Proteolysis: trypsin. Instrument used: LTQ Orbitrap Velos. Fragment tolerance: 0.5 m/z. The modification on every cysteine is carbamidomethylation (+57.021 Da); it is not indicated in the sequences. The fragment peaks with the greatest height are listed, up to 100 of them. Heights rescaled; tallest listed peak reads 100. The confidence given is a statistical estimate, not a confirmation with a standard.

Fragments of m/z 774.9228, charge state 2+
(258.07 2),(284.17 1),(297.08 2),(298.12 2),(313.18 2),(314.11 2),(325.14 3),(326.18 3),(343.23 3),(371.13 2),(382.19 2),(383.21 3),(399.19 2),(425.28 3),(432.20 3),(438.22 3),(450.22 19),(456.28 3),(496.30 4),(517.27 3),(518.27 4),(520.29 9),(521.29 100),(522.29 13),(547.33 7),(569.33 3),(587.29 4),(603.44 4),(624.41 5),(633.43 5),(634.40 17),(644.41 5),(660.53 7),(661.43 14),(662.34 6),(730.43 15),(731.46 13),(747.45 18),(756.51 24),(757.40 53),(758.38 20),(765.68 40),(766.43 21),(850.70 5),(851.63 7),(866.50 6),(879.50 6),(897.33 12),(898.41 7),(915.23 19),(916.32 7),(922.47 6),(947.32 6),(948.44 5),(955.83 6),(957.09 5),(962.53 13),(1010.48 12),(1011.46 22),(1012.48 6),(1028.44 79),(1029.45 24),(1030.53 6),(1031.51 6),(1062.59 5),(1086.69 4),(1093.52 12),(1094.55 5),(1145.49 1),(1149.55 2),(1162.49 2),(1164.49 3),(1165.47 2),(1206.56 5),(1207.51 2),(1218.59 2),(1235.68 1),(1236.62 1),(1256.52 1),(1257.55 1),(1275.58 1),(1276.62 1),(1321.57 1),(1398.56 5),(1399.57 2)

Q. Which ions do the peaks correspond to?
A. 325.14 [b_3-H2O], 343.23 [b_3], 456.28 [b_4], 521.29 [y_4], 522.29 [y_4 isotope], 547.33 [y_9^2], 569.33 [b_5-H2O], 587.29 [b_5], 634.40 [y_5], 730.43 [y_6-NH3], 747.45 [y_6], 765.68 [precursor-H2O^2], 897.33 [b_8-H2O], 962.53 [y_8], 1010.48 [b_9-H2O], 1011.46 [b_9-NH3], 1012.48 [b_9-NH3 isotope], 1028.44 [b_9], 1029.45 [b_9 isotope], 1093.52 [y_9], 1094.55 [y_9 isotope], 1206.56 [y_10], 1207.51 [y_10 isotope], 1398.56 [b_12], 1399.57 [b_12 isotope]

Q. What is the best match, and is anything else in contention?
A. ENVIMSQILPCIK(+4) (high, 99%)

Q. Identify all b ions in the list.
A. b3, b4, b5, b9 and b12.

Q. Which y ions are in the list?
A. y4, y5, y6, y8, y9 and y10.

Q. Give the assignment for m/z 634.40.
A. Peak m/z 634.40 -> y_5: the last 5 residues (LPCIK), charge 1+.

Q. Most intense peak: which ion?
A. It is y_4 at m/z 521.29: the last 4 residues (PCIK), charge 1+.